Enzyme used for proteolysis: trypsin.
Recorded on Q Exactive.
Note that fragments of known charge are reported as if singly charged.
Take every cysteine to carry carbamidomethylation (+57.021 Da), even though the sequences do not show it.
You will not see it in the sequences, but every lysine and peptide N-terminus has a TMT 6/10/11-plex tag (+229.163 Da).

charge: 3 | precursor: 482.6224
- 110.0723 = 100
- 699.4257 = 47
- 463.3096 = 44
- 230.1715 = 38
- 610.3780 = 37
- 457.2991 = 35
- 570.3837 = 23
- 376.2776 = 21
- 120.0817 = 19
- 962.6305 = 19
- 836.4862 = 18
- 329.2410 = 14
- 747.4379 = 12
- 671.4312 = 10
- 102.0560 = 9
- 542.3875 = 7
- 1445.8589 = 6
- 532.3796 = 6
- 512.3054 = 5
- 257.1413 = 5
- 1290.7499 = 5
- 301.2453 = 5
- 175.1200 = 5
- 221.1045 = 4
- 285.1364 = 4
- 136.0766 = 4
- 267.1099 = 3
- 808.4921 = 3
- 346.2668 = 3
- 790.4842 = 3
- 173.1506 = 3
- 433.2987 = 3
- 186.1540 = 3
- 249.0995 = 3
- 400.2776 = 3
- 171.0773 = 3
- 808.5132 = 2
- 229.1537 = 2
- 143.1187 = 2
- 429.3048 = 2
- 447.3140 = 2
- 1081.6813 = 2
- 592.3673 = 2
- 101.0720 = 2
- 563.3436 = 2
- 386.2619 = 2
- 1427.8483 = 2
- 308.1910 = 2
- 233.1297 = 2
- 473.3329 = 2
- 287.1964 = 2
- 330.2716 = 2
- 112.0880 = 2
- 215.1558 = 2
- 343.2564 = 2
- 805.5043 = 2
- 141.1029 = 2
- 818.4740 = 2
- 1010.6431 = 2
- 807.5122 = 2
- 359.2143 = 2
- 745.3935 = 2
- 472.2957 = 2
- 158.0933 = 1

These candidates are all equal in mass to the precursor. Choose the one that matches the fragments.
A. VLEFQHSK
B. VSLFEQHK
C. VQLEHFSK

Result: C, VQLEHFSK.

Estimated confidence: 99%
Ions assigned: Q immonium 101.0720, E immonium 102.0560, H immonium 110.0723, F immonium 120.0817, cleaved tag 230.1715, int EH-H2O 249.0995, int HF-CO 257.1413, int EH 267.1099, int HF 285.1364, a(1) 301.2453, b(1) 329.2410, y(1) 376.2776, a(2) 429.3048, b(2) 457.2991, y(2) 463.3096, a(3) 542.3875, b(3) 570.3837, y(3)-H2O 592.3673, y(3) 610.3780, a(4) 671.4312, b(4) 699.4257, y(4) 747.4379, a(5) 808.4921, b(5)-H2O 818.4740, b(5) 836.4862, p 1445.8589